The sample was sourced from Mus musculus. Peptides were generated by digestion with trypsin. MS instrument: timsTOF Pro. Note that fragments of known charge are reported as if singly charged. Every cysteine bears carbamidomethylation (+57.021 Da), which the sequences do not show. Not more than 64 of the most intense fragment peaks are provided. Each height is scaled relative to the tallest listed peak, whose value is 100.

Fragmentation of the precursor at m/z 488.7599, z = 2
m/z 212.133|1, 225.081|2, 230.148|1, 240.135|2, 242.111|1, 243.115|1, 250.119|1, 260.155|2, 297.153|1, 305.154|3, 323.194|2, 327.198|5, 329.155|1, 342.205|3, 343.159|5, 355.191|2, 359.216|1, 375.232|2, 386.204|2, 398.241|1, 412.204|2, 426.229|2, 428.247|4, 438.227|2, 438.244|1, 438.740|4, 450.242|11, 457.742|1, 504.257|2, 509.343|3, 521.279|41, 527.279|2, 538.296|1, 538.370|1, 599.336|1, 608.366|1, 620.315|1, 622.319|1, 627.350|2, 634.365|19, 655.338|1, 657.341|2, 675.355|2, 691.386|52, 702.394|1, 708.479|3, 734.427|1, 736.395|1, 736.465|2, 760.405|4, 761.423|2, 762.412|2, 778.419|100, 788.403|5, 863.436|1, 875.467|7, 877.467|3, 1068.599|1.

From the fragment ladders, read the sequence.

The precursor at m/z 488.7599 with charge 2+ has a neutral mass of 975.505 Da.

y ions: C-terminus first, starting mass water plus a proton (19.018):
y 450.242: +431.224 = residues not identified by this step
y 521.279: +71.037 = A
y 634.365: +113.086 = L/I
y 691.386: +57.021 = G
y 778.419: +87.033 = S
y 875.467: +97.048 = P
Last y ion to whole peptide (MH+): 101.05 = T

b series, N-terminal residue first, counted from a proton (1.007):
b 343.159: +342.152 = residues not identified by this step
b 527.279: +184.120 = a gap consistent with A + L/I
b 655.338: +128.059 = a gap consistent with Q, or A + G
End of the b ladder to MH+ - H2O: 303.16 = a gap consistent with F + R

From these steps alone: TPSGLA[gap 128.059][gap 303.16]. L = Leu or Ile.

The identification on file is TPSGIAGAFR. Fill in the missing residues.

Gap 128.059 -> GA (128.059)
Gap 303.16 -> FR (303.170)
Whole peptide: calculated 975.514 Da, measured 975.505.

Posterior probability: 0.99
Assigned peaks: 778.42 y8, 691.39 y7, 521.28 y5, 634.37 y6, 450.24 y4, 875.47 y9, 343.16 b4, 760.41 y8-H2O, 504.26 y5-NH3, 438.23 b5-H2O, 426.23 PSGIA internal, 527.28 b6, 242.11 PSG internal, 655.34 b8